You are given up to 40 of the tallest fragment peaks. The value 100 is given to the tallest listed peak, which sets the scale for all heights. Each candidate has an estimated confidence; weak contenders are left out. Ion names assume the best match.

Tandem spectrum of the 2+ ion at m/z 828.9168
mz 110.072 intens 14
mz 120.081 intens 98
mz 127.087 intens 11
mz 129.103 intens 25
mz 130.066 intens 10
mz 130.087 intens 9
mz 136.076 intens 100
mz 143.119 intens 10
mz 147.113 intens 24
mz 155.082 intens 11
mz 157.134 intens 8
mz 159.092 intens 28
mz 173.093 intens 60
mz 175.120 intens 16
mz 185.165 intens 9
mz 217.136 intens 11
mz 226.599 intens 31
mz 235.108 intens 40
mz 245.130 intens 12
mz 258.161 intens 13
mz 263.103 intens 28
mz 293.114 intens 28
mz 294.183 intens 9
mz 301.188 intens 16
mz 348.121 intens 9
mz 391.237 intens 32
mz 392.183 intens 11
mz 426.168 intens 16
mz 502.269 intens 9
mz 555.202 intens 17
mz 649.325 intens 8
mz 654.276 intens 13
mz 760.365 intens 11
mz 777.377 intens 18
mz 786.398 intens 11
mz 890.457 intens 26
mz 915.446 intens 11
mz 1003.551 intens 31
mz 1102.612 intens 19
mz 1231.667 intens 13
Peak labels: 147.113 = y1, 294.183 = y2, 391.237 = y3, 649.325 = y5, 777.377 = y6, 890.457 = y7, 1003.551 = y8, 502.269 = y8++, 1102.612 = y9, 1231.667 = y10, 263.103 = b2, 426.168 = b3, 555.202 = b4, 654.276 = b5, 129.103 = y1-H2O, 130.087 = y1-NH3, 760.365 = y6-NH3, 235.108 = a2, 217.136 = internal-PF-CO, 245.130 = internal-PF, 293.114 = internal-YE, 392.183 = internal-YEV, 120.081 = imm. F, 136.076 = imm. Y
Best candidate: DFYEVILQEEPFK
How sure: almost certain, 99%
Modifications: none | Chemical formula: C79H113N15O24 | Calculated mass: 1655.8083 Da | Mass error: +6.5 ppm | Intensity explained: 70% | Cleavages seen: 10 of 12 | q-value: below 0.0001 | Precursor neutral mass: 1655.819 Da | Residues whose order the peaks leave open: D1-F2

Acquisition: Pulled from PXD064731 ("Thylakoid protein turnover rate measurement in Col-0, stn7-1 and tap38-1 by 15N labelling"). The sample was prepared from Arabidopsis thaliana. Sample details: strain: Col-0; genotype: wild type; treatment: 15N metabolic labelling. Digestion protease: trypsin. The fragmentation method was HCD, and the measurements were made on Orbitrap Exploris 240.